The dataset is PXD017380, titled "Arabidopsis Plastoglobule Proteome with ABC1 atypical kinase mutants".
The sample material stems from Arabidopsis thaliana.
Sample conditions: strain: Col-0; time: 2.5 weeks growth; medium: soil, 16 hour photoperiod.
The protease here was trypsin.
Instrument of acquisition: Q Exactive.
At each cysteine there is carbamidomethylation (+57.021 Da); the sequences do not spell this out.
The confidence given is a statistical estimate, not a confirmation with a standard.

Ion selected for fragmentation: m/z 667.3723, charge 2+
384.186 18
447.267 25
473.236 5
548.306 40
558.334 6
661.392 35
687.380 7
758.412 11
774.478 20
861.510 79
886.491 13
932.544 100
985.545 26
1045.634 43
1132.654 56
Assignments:
548.31  y5
661.39  y6 +I
774.48  y7 +L
861.51  y8 +S
932.54  y9 +A
1045.63  y10 +L
1132.65  y11 +S
473.24  b5
384.19  b4-18
Interpretation: NSSLASLITSVNK [99%]
Modified residues: none; Backbone bonds with an ion: 7 of 12; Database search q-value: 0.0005; Peptide ends: one end was not made by the enzyme